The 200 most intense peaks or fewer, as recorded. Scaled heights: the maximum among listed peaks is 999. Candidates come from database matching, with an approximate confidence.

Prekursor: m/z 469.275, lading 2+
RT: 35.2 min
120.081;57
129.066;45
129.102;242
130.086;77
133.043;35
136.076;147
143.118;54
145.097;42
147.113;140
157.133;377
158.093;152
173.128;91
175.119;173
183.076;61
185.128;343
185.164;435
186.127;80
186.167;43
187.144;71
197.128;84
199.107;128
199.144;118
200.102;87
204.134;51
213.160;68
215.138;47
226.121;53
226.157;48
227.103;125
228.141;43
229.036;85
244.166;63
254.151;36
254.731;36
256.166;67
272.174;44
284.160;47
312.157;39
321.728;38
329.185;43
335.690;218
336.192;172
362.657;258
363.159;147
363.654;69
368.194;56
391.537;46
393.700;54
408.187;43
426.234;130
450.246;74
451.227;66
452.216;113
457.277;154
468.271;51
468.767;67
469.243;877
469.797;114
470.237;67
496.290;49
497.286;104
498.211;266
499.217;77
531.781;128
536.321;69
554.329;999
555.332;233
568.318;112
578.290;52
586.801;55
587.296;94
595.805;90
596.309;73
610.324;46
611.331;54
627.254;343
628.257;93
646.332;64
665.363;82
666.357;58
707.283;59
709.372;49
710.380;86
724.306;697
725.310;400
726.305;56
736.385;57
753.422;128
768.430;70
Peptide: ALAQPPGVGK, probability 99%
Modified residues: none
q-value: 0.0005
Protein's organism: Homo sapiens
Observed mass: 936.535 Da
Order not shown by the fragments: A1-L2, P6-V8
Annotation: 147.113 = y1; 204.134 = y2; 457.277 = y5; 554.329 = y6; 753.422 = y8; 185.128 = b2; 256.166 = b3; 129.102 = y1-H2O; 130.086 = y1-NH3; 665.363 = y7-NH3; 157.133 = a2; 254.151 = int. PGV; 555.332 = y6 M+1

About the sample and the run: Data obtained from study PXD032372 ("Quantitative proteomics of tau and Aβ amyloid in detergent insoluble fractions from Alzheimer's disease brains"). Derived from Homo sapiens. Conditions of this sample: material: frontal cortex; clinical group: Alzheimer's disease. Cleavage enzyme: trypsin. Instrument: Orbitrap Eclipse, HCD.